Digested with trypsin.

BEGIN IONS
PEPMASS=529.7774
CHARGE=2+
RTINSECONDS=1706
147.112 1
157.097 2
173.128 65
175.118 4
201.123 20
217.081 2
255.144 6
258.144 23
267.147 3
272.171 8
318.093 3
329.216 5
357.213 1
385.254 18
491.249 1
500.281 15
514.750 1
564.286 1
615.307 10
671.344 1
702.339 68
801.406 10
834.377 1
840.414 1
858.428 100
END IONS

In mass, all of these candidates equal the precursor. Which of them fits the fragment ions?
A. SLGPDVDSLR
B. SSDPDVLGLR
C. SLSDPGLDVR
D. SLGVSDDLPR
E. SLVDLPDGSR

D
Ion matches (b and y): 5 for A, 1 for B, 3 for C, 11 for D and 3 for E.

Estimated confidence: secure, 99%
Peak labels: 175.118 [y1], 272.171 [y2], 385.254 [y3], 500.281 [y4], 615.307 [y5], 702.339 [y6], 801.406 [y7], 858.428 [y8], 201.123 [b2], 258.144 [b3], 357.213 [b4], 255.144 [y2-NH3], 840.414 [y8-H2O], 173.128 [a2], 329.216 [a4], 157.097 [internal-GV], 318.093 [internal-SDD]